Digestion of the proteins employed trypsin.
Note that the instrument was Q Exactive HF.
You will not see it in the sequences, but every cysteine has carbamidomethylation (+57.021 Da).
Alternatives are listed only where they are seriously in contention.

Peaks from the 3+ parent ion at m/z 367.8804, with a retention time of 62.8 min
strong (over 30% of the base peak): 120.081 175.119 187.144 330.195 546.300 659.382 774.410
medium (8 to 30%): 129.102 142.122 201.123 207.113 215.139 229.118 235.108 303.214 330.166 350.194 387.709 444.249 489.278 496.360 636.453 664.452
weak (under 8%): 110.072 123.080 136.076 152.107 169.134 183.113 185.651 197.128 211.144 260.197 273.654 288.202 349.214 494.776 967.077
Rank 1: LTLDLGGEKR (near certain)
Modifications: none; Theoretical neutral mass: 1100.6190 Da; Precursor mass error: +0.4 ppm; Bonds covered: 8 of 9; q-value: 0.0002; Residues the ladder does not order: G7-E8
Ions assigned:
- 175.12: y1
- 187.14: a2
- 197.13: b2-H2O
- 201.12: int LD-CO
- 215.14: b2
- 229.12: int LD
- 273.65: y5²⁺
- 303.21: y2
- 330.17: int TLD
- 330.20: y6²⁺
- 387.71: y7²⁺
- 444.25: y8²⁺
- 489.28: y4
- 494.78: y9²⁺
- 546.30: y5
- 659.38: y6
- 774.41: y7